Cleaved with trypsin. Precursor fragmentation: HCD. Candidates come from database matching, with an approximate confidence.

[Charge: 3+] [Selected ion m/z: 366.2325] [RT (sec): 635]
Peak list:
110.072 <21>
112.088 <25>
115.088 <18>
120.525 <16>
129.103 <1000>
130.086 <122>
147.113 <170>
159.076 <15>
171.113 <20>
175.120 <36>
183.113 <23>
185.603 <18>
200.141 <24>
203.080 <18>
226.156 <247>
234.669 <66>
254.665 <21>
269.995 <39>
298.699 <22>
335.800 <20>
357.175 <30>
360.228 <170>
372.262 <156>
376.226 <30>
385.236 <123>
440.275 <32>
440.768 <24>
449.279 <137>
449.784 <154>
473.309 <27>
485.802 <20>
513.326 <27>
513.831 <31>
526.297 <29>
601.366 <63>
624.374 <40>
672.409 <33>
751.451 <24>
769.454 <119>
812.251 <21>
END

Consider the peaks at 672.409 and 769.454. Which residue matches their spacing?
The gap is 97.045, which matches proline (P), residue mass 97.053.

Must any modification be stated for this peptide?
No modification to report.

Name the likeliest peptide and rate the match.
* AKKPAGATPKK, probability 90%

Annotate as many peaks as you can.
147.113 (y1); 372.262 (y3); 473.309 (y4); 601.366 (y6); 672.409 (y7); 769.454 (y8); 385.236 (y8(2+)); 449.279 (y9(2+)); 513.326 (y10(2+)); 200.141 (b2); 624.374 (b7); 129.103 (y1-H2O); 130.086 (y1-NH3); 751.451 (y8-H2O); 376.226 (y8-H2O(2+)); 440.275 (y9-H2O(2+)); 440.768 (y9-NH3(2+)); 183.113 (b2-NH3); 360.228 (precursor-H2O(3+)); 226.156 (int(KP)); 449.784 (y9(2+) M+1); 513.831 (y10(2+) M+1)

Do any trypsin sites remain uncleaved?
The enzyme failed to cut after K2 and K10, giving a count of 2.

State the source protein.
Histone H1.5 (H1-5, P16401), residues 131 to 141.

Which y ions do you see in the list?
y1, y3, y4, y6, y7, y8, y9 and y10.